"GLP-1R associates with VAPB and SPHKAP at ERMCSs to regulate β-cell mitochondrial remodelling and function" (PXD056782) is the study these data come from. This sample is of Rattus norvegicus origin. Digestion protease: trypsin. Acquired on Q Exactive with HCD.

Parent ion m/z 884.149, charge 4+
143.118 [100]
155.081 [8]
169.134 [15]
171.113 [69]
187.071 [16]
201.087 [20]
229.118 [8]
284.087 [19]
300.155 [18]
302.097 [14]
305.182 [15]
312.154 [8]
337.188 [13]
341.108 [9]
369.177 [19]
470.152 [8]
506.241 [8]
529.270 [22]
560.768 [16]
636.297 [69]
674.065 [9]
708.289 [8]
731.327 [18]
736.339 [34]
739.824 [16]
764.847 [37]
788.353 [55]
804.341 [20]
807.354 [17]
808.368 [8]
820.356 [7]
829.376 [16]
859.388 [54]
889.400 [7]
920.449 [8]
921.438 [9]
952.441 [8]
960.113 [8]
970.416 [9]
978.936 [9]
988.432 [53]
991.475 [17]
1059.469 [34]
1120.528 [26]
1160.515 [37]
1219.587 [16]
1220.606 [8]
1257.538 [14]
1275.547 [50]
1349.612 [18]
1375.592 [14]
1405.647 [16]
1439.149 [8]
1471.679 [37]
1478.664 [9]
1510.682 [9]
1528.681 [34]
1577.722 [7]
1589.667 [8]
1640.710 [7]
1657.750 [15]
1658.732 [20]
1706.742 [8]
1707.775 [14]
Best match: AVEGDGEPAAEHSDVLAEVEGPVDTAEAGSDSHTGK 90%
Elemental formula: C145H225N41O62 | Calculated monoisotopic mass: 3532.5714 Da | Share of listed intensity explained: 67% | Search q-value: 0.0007 | Protein's organism: Rattus norvegicus | Neutral mass: 3532.567 Da | Stretches of unproven order: A1-V2, G4-L16, A17-E18, P22-V23, S30-D31, S32-H33, T34-K36
Fragment assignments:
143.118 [100] (a2)
155.081 [8] (internal-GP)
169.134 [15] (unknown)
171.113 [69] (b2)
187.071 [16] (internal-EG)
201.087 [20] (internal-AE)
229.118 [8] (internal-VE)
284.087 [19] (internal-EGD-H2O)
300.155 [18] (b3)
302.097 [14] (internal-EGD)
305.182 [15] (y3)
312.154 [8] (internal-PVD)
337.188 [13] (unknown)
341.108 [9] (unknown)
369.177 [19] (internal-EPAA)
470.152 [8] (unknown)
506.241 [8] (unknown)
529.270 [22] (y5)
560.768 [16] (unknown)
636.297 [69] (unknown)
674.065 [9] (unknown)
708.289 [8] (unknown)
731.327 [18] (y7)
736.339 [34] (y15^2+)
739.824 [16] (unknown)
764.847 [37] (y16^2+)
788.353 [55] (y8)
804.341 [20] (unknown)
807.354 [17] (unknown)
808.368 [8] (unknown)
820.356 [7] (y17-H2O^2+)
829.376 [16] (y17^2+)
859.388 [54] (y9)
889.400 [7] (b18^2+)
920.449 [8] (unknown)
921.438 [9] (unknown)
952.441 [8] (unknown)
960.113 [8] (unknown)
970.416 [9] (y10-H2O)
978.936 [9] (y20^2+)
988.432 [53] (y10)
991.475 [17] (unknown)
1059.469 [34] (y11)
1120.528 [26] (unknown)
1160.515 [37] (y12)
1219.587 [16] (unknown)
1220.606 [8] (unknown)
1257.538 [14] (y13-H2O)
1275.547 [50] (y13)
1349.612 [18] (unknown)
1375.592 [14] (unknown)
1405.647 [16] (unknown)
1439.149 [8] (unknown)
1471.679 [37] (y15)
1478.664 [9] (unknown)
1510.682 [9] (y16-H2O)
1528.681 [34] (y16)
1577.722 [7] (b16)
1589.667 [8] (unknown)
1640.710 [7] (y17-NH3)
1657.750 [15] (y17)
1658.732 [20] (unknown)
1706.742 [8] (unknown)
1707.775 [14] (unknown)